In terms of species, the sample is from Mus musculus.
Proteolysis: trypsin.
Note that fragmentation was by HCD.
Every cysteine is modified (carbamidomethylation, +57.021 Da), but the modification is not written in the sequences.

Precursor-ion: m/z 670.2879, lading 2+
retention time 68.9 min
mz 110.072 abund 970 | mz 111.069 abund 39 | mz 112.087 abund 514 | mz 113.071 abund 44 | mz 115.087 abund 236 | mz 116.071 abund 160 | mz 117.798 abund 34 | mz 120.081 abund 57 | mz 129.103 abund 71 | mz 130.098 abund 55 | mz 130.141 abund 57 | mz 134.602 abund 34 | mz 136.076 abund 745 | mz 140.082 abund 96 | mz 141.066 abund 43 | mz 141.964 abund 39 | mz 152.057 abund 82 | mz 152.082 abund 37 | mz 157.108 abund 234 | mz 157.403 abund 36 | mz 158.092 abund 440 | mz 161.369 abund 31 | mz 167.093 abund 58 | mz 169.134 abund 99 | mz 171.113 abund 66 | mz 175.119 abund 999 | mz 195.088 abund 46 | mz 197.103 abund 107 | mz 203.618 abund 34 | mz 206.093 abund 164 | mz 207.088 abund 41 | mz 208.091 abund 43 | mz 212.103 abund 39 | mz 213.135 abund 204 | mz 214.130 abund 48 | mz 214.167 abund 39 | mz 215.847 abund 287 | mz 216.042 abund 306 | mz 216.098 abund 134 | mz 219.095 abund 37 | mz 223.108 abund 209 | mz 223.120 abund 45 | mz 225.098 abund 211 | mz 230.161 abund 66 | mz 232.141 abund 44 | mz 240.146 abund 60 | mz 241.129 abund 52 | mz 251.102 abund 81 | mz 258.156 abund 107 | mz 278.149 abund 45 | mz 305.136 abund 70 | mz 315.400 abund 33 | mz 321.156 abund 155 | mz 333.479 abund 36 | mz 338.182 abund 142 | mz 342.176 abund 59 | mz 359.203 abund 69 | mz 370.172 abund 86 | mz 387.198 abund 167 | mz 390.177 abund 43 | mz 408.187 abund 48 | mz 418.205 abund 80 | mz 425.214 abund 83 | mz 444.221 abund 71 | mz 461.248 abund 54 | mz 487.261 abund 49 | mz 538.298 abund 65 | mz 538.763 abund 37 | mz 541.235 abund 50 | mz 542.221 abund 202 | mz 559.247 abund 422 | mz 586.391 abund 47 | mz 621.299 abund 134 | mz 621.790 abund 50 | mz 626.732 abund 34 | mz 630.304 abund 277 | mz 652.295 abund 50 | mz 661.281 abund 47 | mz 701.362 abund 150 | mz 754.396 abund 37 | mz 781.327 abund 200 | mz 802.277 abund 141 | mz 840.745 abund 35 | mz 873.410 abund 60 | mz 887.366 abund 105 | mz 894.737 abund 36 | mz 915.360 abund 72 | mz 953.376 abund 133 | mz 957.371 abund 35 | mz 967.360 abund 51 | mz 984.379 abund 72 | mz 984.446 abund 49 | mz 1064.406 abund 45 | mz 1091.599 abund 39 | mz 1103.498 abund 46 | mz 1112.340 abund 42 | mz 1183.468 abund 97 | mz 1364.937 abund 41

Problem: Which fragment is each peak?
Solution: 175.119: y1; 338.182: y2; 425.214: y3; 538.298: y4; 781.327: y5; 953.376: y7; 1183.468: y9; 258.156: b2; 387.198: b3; 444.221: b4; 559.247: b5; 802.277: b6; 915.360: b7; 157.108: y1-18; 158.092: y1-17; 321.156: y2-17; 408.187: y3-17; 1064.406: y8-18; 240.146: b2-18; 241.129: b2-17; 370.172: b3-17; 541.235: b5-18; 542.221: b5-17; 984.379: b8-18; 230.161: a2; 359.203: a3; 887.366: a7; 621.299: p-98^2; 661.281: p-18^2; 223.108: int(SY-28); 251.102: int(SY); 112.087: R-17 immonium; 136.076: Y immonium; 216.042: Y(ph) immonium

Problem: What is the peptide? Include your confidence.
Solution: RTEGDY[Phospho]LSYR 0.99

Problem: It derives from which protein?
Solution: Erbin (Erbin, Q80TH2), residues 1092 to 1101.

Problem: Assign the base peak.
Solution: For m/z 175.119, the assignment is y1: the last residue (R), charge 1+.